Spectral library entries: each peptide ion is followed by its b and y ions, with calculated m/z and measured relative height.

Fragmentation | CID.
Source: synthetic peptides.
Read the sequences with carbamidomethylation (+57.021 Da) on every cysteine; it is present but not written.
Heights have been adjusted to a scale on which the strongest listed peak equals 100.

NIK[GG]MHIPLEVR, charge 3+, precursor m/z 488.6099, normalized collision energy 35
175.119	5	y1
228.134	7	b2
274.187	5	y2
307.187	17	y5 2+
363.729	4	y6 2+
369.689	4	b5 2+
403.230	4	y3
426.231	19	b6 2+
432.259	16	y7 2+
470.272	38	b3
474.758	4	b7 2+
497.779	5	y8 2+
516.314	2	y4
595.821	3	b9 2+
601.313	1	b4
613.367	32	y5
618.848	100	y9 2+
675.390	6	y10 2+
738.372	3	b5
851.456	5	b6

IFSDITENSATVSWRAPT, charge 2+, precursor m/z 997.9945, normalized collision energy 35
288.155	1	y3
444.257	16	y4
463.219	2	b4
576.303	3	b5
630.336	17	y5
659.823	2	y12 2+
677.350	1	b6
717.368	100	y6
806.393	3	b7
816.436	15	y7
824.402	1	y15 2+
854.420	4	b15 2+
867.918	3	y16 2+
889.939	14	b16 2+
917.484	18	y8
920.436	4	b8
938.465	5	b17 2+
941.453	1	y17 2+
988.521	3	y9
1075.553	7	y10
1078.505	4	b10
1179.553	4	b11
1189.596	10	y11
1278.621	13	b12
1318.639	6	y12
1365.653	3	b13
1419.686	9	y13
1532.770	1	y14
1551.733	3	b14
1707.834	7	b15
1778.871	9	b16

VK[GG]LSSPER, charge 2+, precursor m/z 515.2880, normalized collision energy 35
175.119	4	y1
271.668	2	b4 2+
304.162	1	y2
342.214	19	b2
401.214	16	y3
428.232	1	b7 2+
455.298	22	b3
465.754	24	y7 2+
488.246	12	y4
542.330	4	b4
575.278	47	y5
629.362	8	b5
688.362	100	y6
855.457	4	b7

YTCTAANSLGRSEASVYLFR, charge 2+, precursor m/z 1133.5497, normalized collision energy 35
425.149	2	b3
435.271	10	y3
526.197	3	b4
597.234	3	b5
598.335	21	y4
642.838	10	y11 2+
668.271	3	b6
697.403	13	y5
699.380	8	y12 2+
741.836	5	b14 2+
742.896	14	y13 2+
782.314	3	b7
784.435	24	y6
785.352	6	b15 2+
799.918	10	y14 2+
835.436	10	y15 2+
855.472	100	y7
869.346	6	b8
870.955	16	y16 2+
916.418	2	b17 2+
921.479	19	y17 2+
972.960	3	b18 2+
982.430	3	b9
984.515	19	y8
1001.494	14	y18 2+
1039.451	2	b10
1046.494	2	b19 2+
1052.018	6	y19 2+
1071.547	60	y9
1195.552	25	b11
1227.648	3	y10
1282.584	8	b12
1284.670	8	y11
1397.754	3	y12
1411.627	67	b13
1482.664	14	b14
1569.696	10	b15
1598.828	2	y14
1668.765	21	b16
1669.866	8	y15
1831.828	13	b17
1944.912	11	b18

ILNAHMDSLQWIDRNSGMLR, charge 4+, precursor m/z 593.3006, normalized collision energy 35
227.175	4	b2
416.549	4	y10 3+
417.224	4	y7 2+
419.243	1	y3
441.711	2	b8 2+
459.235	7	y11 3+
474.738	12	y8 2+
476.265	4	y4
496.930	2	y12 3+
498.253	5	b9 2+
531.280	28	y9 2+
549.314	2	b5
562.282	11	b10 2+
563.297	12	y5
565.287	6	b14 3+
603.302	2	b15 3+
624.319	30	y10 2+
632.312	3	b16 3+
653.649	4	y16 3+
655.322	8	b11 2+
677.340	2	y6
680.355	4	b6
688.349	23	y11 2+
711.864	3	b12 2+
715.342	100	y18 3+
732.694	1	b19 3+
753.037	26	y19 3+
769.377	2	b13 2+
788.407	3	y13 2+
795.382	5	b7
847.428	1	b14 2+
882.414	5	b8
995.498	3	b9
1123.556	4	b10

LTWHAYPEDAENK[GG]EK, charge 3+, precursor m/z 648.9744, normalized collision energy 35
215.139	2	b2
259.650	2	y3 2+
269.642	1	b4 2+
276.155	5	y2
316.672	3	y4 2+
381.193	4	y5 2+
386.692	3	b6 2+
401.218	3	b3
416.712	22	y6 2+
435.219	11	b7 2+
474.225	19	y7 2+
499.740	49	b8 2+
518.293	21	y3
538.277	7	b4
557.254	35	b9 2+
587.273	100	y9 2+
592.772	49	b10 2+
609.314	18	b5
632.336	65	y4
657.293	1	b11 2+
668.804	8	y10 2+
704.323	11	y11 2+
714.315	7	b12 2+
761.379	34	y5
772.378	80	b6
832.416	20	y6
835.384	12	b13 2+
865.892	30	y13 2+
869.430	3	b7
899.905	9	b14 2+
916.416	14	y14 2+
947.443	21	y7
998.473	9	b8
1076.485	4	y8
1113.500	13	b9
1173.538	4	y9
1184.537	5	b10

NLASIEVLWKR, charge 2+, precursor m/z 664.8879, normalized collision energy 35
228.134	22	b2
299.171	18	b3
303.214	9	y2
351.227	3	y5 2+
386.203	7	b4
415.748	2	y6 2+
472.290	7	y7 2+
489.293	42	y3
499.287	3	b5
515.806	24	y8 2+
551.324	100	y9 2+
577.832	1	b10 2+
602.377	37	y4
607.866	13	y10 2+
628.330	7	b6
701.446	38	y5
727.398	6	b7
830.488	83	y6
840.483	7	b8
943.572	37	y7
1026.562	5	b9
1030.604	83	y8
1101.641	67	y9
1154.657	2	b10

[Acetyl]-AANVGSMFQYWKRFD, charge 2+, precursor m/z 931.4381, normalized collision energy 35
281.113	1	y2
299.135	22	b3
398.203	57	b4
437.214	51	y3
455.225	17	b5
521.759	2	y7 2+
542.257	15	b6
565.309	41	y4
595.293	5	y8 2+
660.813	5	y9 2+
673.297	11	b7
704.329	20	y10 2+
713.335	2	b12 2+
732.840	65	y11 2+
751.389	69	y5
782.374	57	y12 2+
791.385	51	b13 2+
820.366	13	b8
839.396	43	y13 2+
864.919	28	b14 2+
874.914	78	y14 2+
914.452	80	y6
948.424	2	b9
1042.510	40	y7
1111.488	40	b10
1189.579	61	y8
1297.567	7	b11
1320.619	30	y9
1407.651	25	y10
1464.673	100	y11
1563.741	12	y12
1677.784	2	y13

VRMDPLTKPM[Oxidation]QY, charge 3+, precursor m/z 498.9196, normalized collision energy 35
182.081	20	y1
300.152	12	b5 2+
310.140	8	y2
356.694	42	b6 2+
392.189	10	y6 2+
407.218	25	b7 2+
471.265	20	b8 2+
502.244	20	b4
554.228	15	y4
554.771	3	y9 2+
593.310	20	b10 2+
599.297	39	b5
657.339	100	b11 2+
682.323	10	y5
712.381	14	b6
783.371	44	y6
813.429	8	b7

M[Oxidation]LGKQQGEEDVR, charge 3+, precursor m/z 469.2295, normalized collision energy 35
175.119	3	y1
261.127	11	b2
274.187	70	y2
351.684	3	b6 2+
352.664	2	y6 2+
380.195	2	b7 2+
389.214	6	y3
416.693	1	y7 2+
444.716	8	b8 2+
446.243	2	b4
509.237	3	b9 2+
518.257	16	y4
544.770	3	y9 2+
566.751	40	b10 2+
573.281	100	y10 2+
574.302	15	b5
629.823	13	y11 2+
647.299	4	y5
702.360	3	b6
704.321	10	y6

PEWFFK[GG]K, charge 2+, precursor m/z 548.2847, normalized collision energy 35
227.103	38	b2
342.197	1	y4 2+
389.251	12	y2
413.182	25	b3
435.237	6	y5 2+
475.232	3	b6 2+
499.758	2	y6 2+
536.319	39	y3
560.250	8	b4
683.388	44	y4
707.319	11	b5
869.467	100	y5
949.457	2	b6
998.509	11	y6

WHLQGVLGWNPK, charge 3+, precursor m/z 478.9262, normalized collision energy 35
179.608	2	y3 2+
244.166	2	y2
301.158	8	y5 2+
358.208	61	y3
361.193	46	b6 2+
407.235	2	y7 2+
417.735	100	b7 2+
435.745	2	y8 2+
437.230	7	b3
446.245	27	b8 2+
539.285	4	b9 2+
544.288	22	y4
565.288	4	b4
596.307	2	b10 2+
601.309	96	y5
622.310	4	b5
714.393	49	y6
721.378	37	b6
834.462	5	b7